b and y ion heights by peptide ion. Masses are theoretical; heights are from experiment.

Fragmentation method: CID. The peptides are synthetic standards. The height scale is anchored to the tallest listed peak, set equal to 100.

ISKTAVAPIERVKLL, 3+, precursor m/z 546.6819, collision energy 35
(187.1441,1) [y3^2]
(201.1234,2) [b2]
(245.1860,8) [y2]
(251.1552,1) [b5^2]
(314.7289,2) [y5^2]
(329.2183,8) [b3]
(336.2080,1) [b7^2]
(373.2809,2) [y3]
(379.2502,1) [y6^2]
(384.7343,2) [b8^2]
(430.2660,11) [b4]
(435.7922,2) [y7^2]
(441.2764,2) [b9^2]
(472.3493,6) [y4]
(484.3186,32) [y8^2]
(501.3031,6) [b5]
(519.8372,29) [y9^2]
(569.3713,18) [y10^2]
(583.8482,3) [b11^2]
(600.3715,7) [b6]
(604.8899,21) [y11^2]
(628.4504,3) [y5]
(633.3824,3) [b12^2]
(655.4138,100) [y12^2]
(671.4086,15) [b7]
(697.4299,34) [b13^2]
(719.4612,32) [y13^2]
(753.9719,21) [b14^2]
(757.4930,6) [y6]
(762.9772,29) [y14^2]
(768.4614,3) [b8]
(870.5771,3) [y7]
(881.5455,1) [b9]
(967.6299,16) [y8]
(1010.5881,1) [b10]
(1038.6670,4) [y9]
(1137.7354,1) [y10]
(1166.6892,1) [b11]
(1208.7725,1) [y11]
(1265.7576,1) [b12]
(1309.8202,1) [y12]

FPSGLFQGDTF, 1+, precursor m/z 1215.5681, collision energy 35
(382.1609,1) [y3]
(389.1819,1) [b4]
(439.1823,1) [y4]
(502.2660,13) [b5]
(567.2409,8) [y5]
(649.3344,19) [b6]
(714.3093,20) [y6]
(777.3930,35) [b7]
(827.3934,3) [y7]
(834.4145,8) [b8]
(884.4149,5) [y8]
(949.4414,100) [b9]
(971.4469,9) [y9]
(1050.4891,30) [b10]
(1068.4996,23) [y10]

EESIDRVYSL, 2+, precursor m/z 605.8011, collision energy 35
(219.1339,95) [y2]
(259.0925,10) [b2]
(319.1870,1) [y5^2]
(346.1245,6) [b3]
(376.7005,1) [y6^2]
(382.1973,42) [y3]
(415.2061,1) [b7^2]
(433.2425,2) [y7^2]
(459.2086,5) [b4]
(476.7585,6) [y8^2]
(481.2657,6) [y4]
(496.7378,11) [b8^2]
(540.2538,38) [b9^2]
(574.2355,11) [b5]
(637.3668,17) [y5]
(730.3366,10) [b6]
(752.3937,58) [y6]
(829.4050,55) [b7]
(865.4778,11) [y7]
(952.5098,36) [y8]
(992.4683,100) [b8]
(1079.5004,9) [b9]
(1081.5524,1) [y9]

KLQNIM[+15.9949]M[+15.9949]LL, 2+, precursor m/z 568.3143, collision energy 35
(242.1863,3) [b2]
(245.1860,4) [y2]
(299.1896,1) [b5^2]
(370.2449,12) [b3]
(392.2214,10) [y3]
(446.2250,24) [b7^2]
(484.2878,4) [b4]
(502.7670,100) [b8^2]
(539.2568,35) [y4]
(597.3719,31) [b5]
(652.3408,4) [y5]
(744.4073,12) [b6]
(766.3838,12) [y6]
(891.4427,14) [b7]
(894.4423,3) [y7]
(1004.5267,5) [b8]
(1007.5264,1) [y8]

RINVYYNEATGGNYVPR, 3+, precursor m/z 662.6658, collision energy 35
(272.1717,33) [y2]
(323.6872,1) [b5^2]
(324.6768,1) [y5^2]
(353.1876,1) [y6^2]
(371.2401,16) [y3]
(384.2354,1) [b3]
(405.2189,1) [b6^2]
(432.2221,2) [y8^2]
(462.2403,2) [b7^2]
(467.7407,3) [y9^2]
(483.3038,6) [b4]
(526.7616,23) [b8^2]
(532.2620,1) [y10^2]
(534.3035,9) [y4]
(562.2802,16) [b9^2]
(589.2834,3) [y11^2]
(612.8040,28) [b10^2]
(641.3148,8) [b11^2]
(646.3671,9) [b5]
(648.3464,6) [y5]
(669.8255,1) [b12^2]
(670.8151,1) [y12^2]
(705.3679,16) [y6]
(726.8469,7) [b13^2]
(752.3468,1) [y13^2]
(762.3893,22) [y7]
(801.8810,2) [y14^2]
(808.3786,44) [b14^2]
(809.4304,11) [b6]
(857.9128,100) [b15^2]
(858.9025,13) [y15^2]
(863.4370,14) [y8]
(906.4392,6) [b16^2]
(915.4445,1) [y16^2]
(923.4734,6) [b7]
(934.4741,4) [y9]
(1052.5160,7) [b8]
(1063.5167,1) [y10]
(1123.5531,3) [b9]
(1224.6007,1) [b10]

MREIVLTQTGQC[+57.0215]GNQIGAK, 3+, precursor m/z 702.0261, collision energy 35
(209.0994,1) [b3^2]
(218.1499,3) [y2]
(265.6414,1) [b4^2]
(275.1714,26) [y3]
(288.1489,1) [b2]
(315.1756,1) [b5^2]
(344.1928,1) [y7^2]
(371.7177,1) [b6^2]
(388.2554,20) [y4]
(417.1915,2) [b3]
(422.2415,4) [b7^2]
(424.2082,14) [y8^2]
(486.2708,6) [b8^2]
(488.2375,13) [y9^2]
(516.3140,21) [y5]
(516.7482,21) [y10^2]
(530.2755,11) [b4]
(536.7946,31) [b9^2]
(565.3054,7) [b10^2]
(567.2720,39) [y11^2]
(629.3347,58) [b11^2]
(629.3439,58) [b5]
(630.3569,21) [y6]
(631.3013,24) [y12^2]
(681.8251,51) [y13^2]
(687.3784,61) [y7]
(709.3500,3) [b12^2]
(737.8607,3) [b13^2]
(738.3672,21) [y14^2]
(742.4280,33) [b6]
(787.9014,7) [y15^2]
(794.8821,18) [b14^2]
(843.4757,19) [b7]
(844.4434,15) [y16^2]
(847.4091,54) [y8]
(858.9114,23) [b15^2]
(908.9647,3) [y17^2]
(915.4535,100) [b16^2]
(943.9642,12) [b17^2]
(971.5342,34) [b8]
(975.4677,16) [y9]
(987.0153,2) [y18^2]
(1032.4891,26) [y10]
(1072.5819,12) [b9]
(1129.6034,4) [b10]
(1133.5367,15) [y11]
(1257.6620,7) [b11]
(1261.5953,4) [y12]
(1362.6431,1) [y13]
(1417.6926,1) [b12]
(1687.8796,1) [y16]

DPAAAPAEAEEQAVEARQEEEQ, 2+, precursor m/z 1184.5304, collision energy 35
(355.1612,7) [b4]
(405.1616,1) [y3]
(426.1983,28) [b5]
(523.2511,1) [b6]
(534.2042,2) [y4]
(594.2882,5) [b7]
(662.2628,7) [y5]
(723.3288,11) [y12^2]
(723.3308,11) [b8]
(787.8501,1) [y13^2]
(794.3679,12) [b9]
(818.3639,46) [y6]
(823.3687,1) [y14^2]
(853.9026,4) [b17^2]
(887.8900,1) [y15^2]
(889.4010,62) [y7]
(917.9319,4) [b18^2]
(923.4085,16) [y16^2]
(923.4105,16) [b10]
(971.9349,88) [y17^2]
(982.4532,16) [b19^2]
(1007.4534,54) [y18^2]
(1018.4436,100) [y8]
(1042.9720,21) [y19^2]
(1046.9745,23) [b20^2]
(1052.4531,16) [b11]
(1078.4906,15) [y20^2]
(1111.4958,65) [b21^2]
(1117.5120,43) [y9]
(1127.0170,44) [y21^2]
(1188.5491,6) [y10]
(1251.5488,23) [b13]
(1316.6077,17) [y11]
(1350.6172,63) [b14]
(1445.6503,19) [y12]
(1479.6598,28) [b15]
(1550.6969,28) [b16]
(1574.6929,21) [y13]
(1645.7300,23) [y14]
(1706.7980,17) [b17]
(1774.7726,10) [y15]
(1834.8566,7) [b18]
(1845.8097,4) [y16]
(1942.8624,78) [y17]
(1963.8992,6) [b19]

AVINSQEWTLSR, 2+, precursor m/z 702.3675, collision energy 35
(262.1510,19) [y2]
(284.1969,7) [b3]
(375.2350,19) [y3]
(396.2060,1) [y6^2]
(398.2398,6) [b4]
(460.2352,1) [y7^2]
(476.2827,44) [y4]
(485.2718,7) [b5]
(503.7513,1) [y8^2]
(560.7727,8) [y9^2]
(613.3304,10) [b6]
(617.3148,100) [y10^2]
(662.3621,40) [y5]
(666.8489,4) [y11^2]
(742.3730,15) [b7]
(791.4046,31) [y6]
(919.4632,23) [y7]
(928.4523,19) [b8]
(1006.4952,38) [y8]
(1029.5000,11) [b9]
(1120.5382,51) [y9]
(1142.5841,16) [b10]
(1229.6161,6) [b11]
(1233.6222,12) [y10]
(1332.6907,1) [y11]

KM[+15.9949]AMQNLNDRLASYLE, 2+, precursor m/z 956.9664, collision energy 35
(276.1376,1) [b2]
(347.1747,1) [b3]
(424.2078,2) [y3]
(474.2255,1) [b8^2]
(478.2152,2) [b4]
(511.2399,2) [y4]
(582.2770,2) [y5]
(597.3117,1) [y10^2]
(606.2738,2) [b5]
(609.7896,1) [b10^2]
(654.3331,1) [y11^2]
(666.3315,2) [b11^2]
(695.3610,4) [y6]
(701.8501,14) [b12^2]
(718.3624,2) [y12^2]
(720.3168,3) [b6]
(745.3661,11) [b13^2]
(783.8827,3) [y13^2]
(819.4012,6) [y14^2]
(826.8978,20) [b14^2]
(833.4008,8) [b7]
(851.4622,100) [y7]
(883.4398,52) [b15^2]
(892.9189,7) [y15^2]
(947.4437,8) [b8]
(966.4891,6) [y8]
(1062.4707,19) [b9]
(1080.5320,14) [y9]
(1193.6161,10) [y10]
(1218.5718,3) [b10]
(1307.6591,16) [y11]
(1331.6559,4) [b11]
(1402.6930,5) [b12]
(1435.7175,8) [y12]
(1489.7250,1) [b13]
(1566.7581,7) [y13]
(1637.7952,14) [y14]
(1652.7883,1) [b14]
(1765.8724,1) [b15]
(1784.8306,3) [y15]

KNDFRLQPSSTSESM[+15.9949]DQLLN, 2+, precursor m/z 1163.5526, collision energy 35
(358.1721,8) [b3]
(359.2289,1) [y3]
(487.2875,6) [y4]
(505.2405,1) [b4]
(587.3042,1) [b10^2]
(602.3144,1) [y5]
(661.3416,6) [b5]
(681.3441,1) [b12^2]
(745.8654,1) [b13^2]
(749.3498,1) [y6]
(774.4257,17) [b6]
(789.3813,2) [b14^2]
(836.3818,3) [y7]
(862.8990,3) [b15^2]
(902.4843,80) [b7]
(911.4360,7) [y16^2]
(920.4125,27) [b16^2]
(965.4244,1) [y8]
(984.4418,16) [b17^2]
(984.9702,16) [y17^2]
(999.5370,7) [b8]
(1040.9839,41) [b18^2]
(1042.4836,6) [y18^2]
(1052.4564,3) [y9]
(1086.5691,5) [b9]
(1097.5259,100) [b19^2]
(1099.5051,13) [y19^2]
(1153.5042,1) [y10]
(1173.6011,3) [b10]
(1240.5361,2) [y11]
(1274.6488,9) [b11]
(1327.5682,1) [y12]
(1361.6808,6) [b12]
(1424.6210,26) [y13]
(1490.7234,25) [b13]
(1552.6796,2) [y14]
(1577.7554,3) [b14]
(1665.7635,2) [y15]
(1724.7908,4) [b15]
(1821.8647,3) [y16]
(1839.8177,25) [b16]
(1967.8763,1) [b17]
(1968.9331,20) [y17]

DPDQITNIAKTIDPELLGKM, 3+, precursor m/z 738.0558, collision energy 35
(213.0870,1) [b2]
(278.1533,2) [y2]
(281.1751,1) [y5^2]
(328.1139,7) [b3]
(335.1747,13) [y3]
(394.2227,13) [y7^2]
(448.2588,9) [y4]
(451.7362,4) [y8^2]
(456.1725,13) [b4]
(508.2783,1) [y9^2]
(548.7853,6) [b10^2]
(558.8021,1) [y10^2]
(561.3429,7) [y5]
(569.2566,20) [b5]
(599.3091,25) [b11^2]
(622.8496,12) [y11^2]
(655.8512,13) [b12^2]
(658.3682,12) [y12^2]
(670.3043,6) [b6]
(690.3855,3) [y6]
(713.3646,22) [b13^2]
(714.9102,8) [y13^2]
(761.8910,1) [b14^2]
(771.9316,10) [y14^2]
(784.3472,3) [b7]
(787.4382,79) [y7]
(822.4554,71) [y15^2]
(826.4123,9) [b15^2]
(878.9975,61) [y16^2]
(882.9543,23) [b16^2]
(897.4312,12) [b8]
(902.4652,100) [y8]
(939.4964,55) [b17^2]
(943.0268,27) [y17^2]
(968.4683,45) [b9]
(1000.5403,29) [y18^2]
(1015.5493,9) [y9]
(1032.0546,31) [b19^2]
(1096.5634,6) [b10]
(1116.5969,10) [y10]
(1197.6110,10) [b11]
(1244.6919,1) [y11]
(1310.6951,6) [b12]
(1315.7290,1) [y12]
(1425.7220,6) [b13]
(1428.8131,1) [y13]
(1542.8560,1) [y14]
(1651.8174,1) [b15]
(1764.9014,1) [b16]

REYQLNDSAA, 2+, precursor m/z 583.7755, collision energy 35
(248.1241,2) [y3]
(286.1510,1) [b2]
(363.1510,3) [y4]
(402.7036,1) [b6^2]
(449.2143,2) [b3]
(460.2170,3) [b7^2]
(477.1940,8) [y5]
(503.7331,13) [b8^2]
(539.2516,100) [b9^2]
(577.2729,6) [b4]
(590.2780,1) [y6]
(690.3569,12) [b5]
(718.3366,2) [y7]
(804.3999,7) [b6]
(881.4000,1) [y8]
(919.4268,4) [b7]
(1006.4589,9) [b8]
(1077.4960,1) [b9]

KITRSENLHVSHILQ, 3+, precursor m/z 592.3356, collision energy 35
(172.1206,1) [b3^2]
(242.1863,2) [b2]
(250.1712,1) [b4^2]
(260.1605,4) [y2]
(299.1714,1) [y5^2]
(343.2340,1) [b3]
(358.2085,1) [b6^2]
(373.2445,3) [y3]
(415.2299,2) [b7^2]
(417.2350,2) [y7^2]
(471.7720,7) [b8^2]
(473.7771,2) [y8^2]
(499.3351,4) [b4]
(510.3035,3) [y4]
(530.7985,11) [y9^2]
(540.3015,14) [b9^2]
(586.3671,16) [b5]
(589.8356,1) [b10^2]
(595.3198,1) [y10^2]
(597.3355,1) [y5]
(633.3517,3) [b11^2]
(696.4039,5) [y6]
(701.8811,37) [b12^2]
(715.4097,3) [b6]
(758.4232,91) [b13^2]
(767.4102,9) [y13^2]
(814.9652,100) [b14^2]
(823.9523,26) [y14^2]
(829.4526,4) [b7]
(833.4628,2) [y7]
(942.5367,3) [b8]
(946.5469,1) [y8]
(1060.5898,1) [y9]
(1079.5956,1) [b9]
(1178.6641,1) [b10]
(1265.6960,1) [b11]
(1276.6644,1) [y11]
(1402.7550,1) [b12]

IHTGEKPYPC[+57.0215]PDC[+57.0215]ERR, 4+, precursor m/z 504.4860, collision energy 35
(154.0924,1) [y3^3]
(166.1137,16) [y2^2]
(175.1190,4) [y1]
(176.6026,1) [b3^2]
(205.1133,1) [b4^2]
(207.4360,1) [y4^3]
(251.1503,51) [b2]
(255.1414,1) [b7^3]
(278.1292,1) [y6^3]
(309.4959,1) [b8^3]
(310.6503,64) [y4^2]
(331.2201,4) [y2]
(331.4727,4) [y7^3]
(333.6821,2) [b6^2]
(352.1979,6) [b3]
(363.8237,18) [y8^3]
(368.1638,1) [y5^2]
(382.2085,2) [b7^2]
(409.2194,3) [b4]
(416.6902,8) [y6^2]
(418.1781,3) [y9^3]
(427.5413,3) [b11^3]
(450.5290,28) [y10^3]
(460.2627,10) [y3]
(463.7402,6) [b8^2]
(493.2274,26) [y11^3]
(496.7055,29) [y7^2]
(512.2665,1) [b9^2]
(519.2271,1) [b13^3]
(536.2415,4) [y12^3]
(538.2620,6) [b5]
(545.2319,100) [y8^2]
(555.2487,49) [y13^3]
(562.2413,2) [b14^3]
(592.2819,8) [b10^2]
(614.2750,5) [b15^3]
(620.2933,5) [y4]
(626.7635,11) [y9^2]
(634.6176,14) [y15^3]
(666.3569,7) [b6]
(675.2899,72) [y10^2]
(698.3217,12) [b12^2]
(735.3203,1) [y5]
(739.3374,4) [y11^2]
(763.4097,1) [b7]
(778.3370,1) [b13^2]
(803.8587,1) [y12^2]
(832.3694,2) [y13^2]
(832.3730,2) [y6]
(842.8583,8) [b14^2]
(882.8932,1) [y14^2]
(926.4730,1) [b8]
(992.4037,1) [y7]
(1089.4564,1) [y8]
(1183.5564,1) [b10]